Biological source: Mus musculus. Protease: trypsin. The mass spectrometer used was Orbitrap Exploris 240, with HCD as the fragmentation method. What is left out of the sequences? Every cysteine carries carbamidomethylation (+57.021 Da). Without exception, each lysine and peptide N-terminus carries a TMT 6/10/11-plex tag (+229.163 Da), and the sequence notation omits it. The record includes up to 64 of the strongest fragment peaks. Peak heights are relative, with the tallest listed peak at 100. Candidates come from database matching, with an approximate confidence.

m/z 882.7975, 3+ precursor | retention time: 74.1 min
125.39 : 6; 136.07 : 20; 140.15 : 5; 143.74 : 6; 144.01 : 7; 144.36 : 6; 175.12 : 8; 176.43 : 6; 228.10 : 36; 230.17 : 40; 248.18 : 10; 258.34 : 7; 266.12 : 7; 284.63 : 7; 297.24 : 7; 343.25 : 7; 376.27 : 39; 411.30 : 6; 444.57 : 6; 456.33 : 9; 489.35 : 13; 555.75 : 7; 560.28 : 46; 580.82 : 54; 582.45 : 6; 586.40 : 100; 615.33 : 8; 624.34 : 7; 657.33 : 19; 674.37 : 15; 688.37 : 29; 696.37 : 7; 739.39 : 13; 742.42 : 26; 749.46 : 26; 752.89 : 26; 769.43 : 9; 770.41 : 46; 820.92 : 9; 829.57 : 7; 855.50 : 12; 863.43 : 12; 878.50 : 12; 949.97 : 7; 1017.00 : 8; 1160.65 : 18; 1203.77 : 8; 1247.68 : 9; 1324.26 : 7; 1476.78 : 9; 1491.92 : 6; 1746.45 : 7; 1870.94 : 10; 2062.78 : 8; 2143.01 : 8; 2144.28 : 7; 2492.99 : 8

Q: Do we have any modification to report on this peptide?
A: Modifications to report: none.

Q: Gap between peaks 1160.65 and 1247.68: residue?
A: The distance between the peaks is 87.03, which fits the residue mass of serine (S), 87.03.

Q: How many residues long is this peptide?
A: 18 amino acid residues.

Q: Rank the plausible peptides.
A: LLRTGQFDSQEYTEYPLK
ID confidence: confident, 99%

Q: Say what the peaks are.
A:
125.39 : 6 [n/a]; 136.07 : 20 [imm(Y)]; 140.15 : 5 [n/a]; 143.74 : 6 [n/a]; 144.01 : 7 [n/a]; 144.36 : 6 [n/a]; 175.12 : 8 [n/a]; 176.43 : 6 [n/a]; 228.10 : 36 [n/a]; 230.17 : 40 [cleaved tag]; 248.18 : 10 [n/a]; 258.34 : 7 [n/a]; 266.12 : 7 [n/a]; 284.63 : 7 [n/a]; 297.24 : 7 [n/a]; 343.25 : 7 [b1]; 376.27 : 39 [y1]; 411.30 : 6 [n/a]; 444.57 : 6 [n/a]; 456.33 : 9 [b2]; 489.35 : 13 [y2]; 555.75 : 7 [n/a]; 560.28 : 46 [n/a]; 580.82 : 54 [b8^2+]; 582.45 : 6 [n/a]; 586.40 : 100 [y3]; 615.33 : 8 [b9-18^2+]; 624.34 : 7 [b9^2+]; 657.33 : 19 [n/a]; 674.37 : 15 [n/a]; 688.37 : 29 [b10^2+]; 696.37 : 7 [n/a]; 739.39 : 13 [n/a]; 742.42 : 26 [n/a]; 749.46 : 26 [y4]; 752.89 : 26 [b11^2+]; 769.43 : 9 [n/a]; 770.41 : 46 [n/a]; 820.92 : 9 [n/a]; 829.57 : 7 [n/a]; 855.50 : 12 [n/a]; 863.43 : 12 [n/a]; 878.50 : 12 [y5]; 949.97 : 7 [n/a]; 1017.00 : 8 [n/a]; 1160.65 : 18 [b8]; 1203.77 : 8 [n/a]; 1247.68 : 9 [b9]; 1324.26 : 7 [n/a]; 1476.78 : 9 [n/a]; 1491.92 : 6 [n/a]; 1746.45 : 7 [n/a]; 1870.94 : 10 [n/a]; 2062.78 : 8 [n/a]; 2143.01 : 8 [n/a]; 2144.28 : 7 [n/a]; 2492.99 : 8 [n/a]

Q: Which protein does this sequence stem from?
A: MAM domain-containing glycosylphosphatidylinositol anchor protein 2 (Mdga2, P60755), residues 582 to 599.

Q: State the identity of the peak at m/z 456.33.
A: Assignment for m/z 456.33: b2, i.e. the first 2 residues (LL), charge 1+.

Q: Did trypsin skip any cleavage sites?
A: 1 altogether: after R3.

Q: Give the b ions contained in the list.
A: b1, b2, b8, b9, b10 and b11.